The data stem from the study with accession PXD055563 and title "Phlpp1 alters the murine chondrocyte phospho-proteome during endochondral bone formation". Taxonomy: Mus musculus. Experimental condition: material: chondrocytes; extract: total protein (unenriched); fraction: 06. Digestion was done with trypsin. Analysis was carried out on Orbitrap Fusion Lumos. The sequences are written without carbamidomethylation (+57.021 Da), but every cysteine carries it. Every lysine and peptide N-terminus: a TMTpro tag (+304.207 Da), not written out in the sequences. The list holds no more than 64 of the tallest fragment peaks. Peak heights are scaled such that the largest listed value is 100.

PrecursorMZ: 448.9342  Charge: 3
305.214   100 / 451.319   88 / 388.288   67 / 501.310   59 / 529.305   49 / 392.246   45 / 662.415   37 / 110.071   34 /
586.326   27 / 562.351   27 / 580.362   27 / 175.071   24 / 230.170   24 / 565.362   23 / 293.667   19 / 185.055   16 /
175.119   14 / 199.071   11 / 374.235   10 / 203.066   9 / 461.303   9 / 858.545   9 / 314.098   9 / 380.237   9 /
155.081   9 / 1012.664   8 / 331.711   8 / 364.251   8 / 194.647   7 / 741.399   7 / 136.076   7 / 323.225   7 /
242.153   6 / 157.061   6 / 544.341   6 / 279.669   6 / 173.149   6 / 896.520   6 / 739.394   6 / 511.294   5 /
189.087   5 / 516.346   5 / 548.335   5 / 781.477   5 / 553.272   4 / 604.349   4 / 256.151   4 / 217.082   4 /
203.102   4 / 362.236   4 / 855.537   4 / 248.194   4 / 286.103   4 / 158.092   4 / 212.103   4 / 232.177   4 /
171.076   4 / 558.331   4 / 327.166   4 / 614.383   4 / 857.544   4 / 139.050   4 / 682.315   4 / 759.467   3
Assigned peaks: y1 +K at 451.319 | y2 +N at 565.362 | y3 +P at 662.415 | y3(2+) at 331.711 | y4 +P at 759.467 | y4(2+) at 380.237 | b1 +S at 392.246 | b2 +H at 529.305 | b3 +G at 586.326 | b3(2+) at 293.667 | y2-NH3 at 548.335 | b2-H2O at 511.294 | b2-H2O(2+) at 256.151 | a1 at 364.251 | a2 at 501.310 | a3 at 558.331 | int(GP) at 155.081 | int(PN) at 212.103 | H immonium at 110.071 | intact tag at 305.214
What it could be: {"SHGPPNK": "99%"}
Modifications: only the fixed ones
Chemical formula: C47[13C]14H99N13[15N]4O16
Calculated monoisotopic mass: 1343.7807 Da
Error: +0.1 ppm
Intensity explained: 57%
Protein match: Prolyl 3-hydroxylase OGFOD1 (Ogfod1, Q3U0K8)
Precursor neutral mass: 1343.781 Da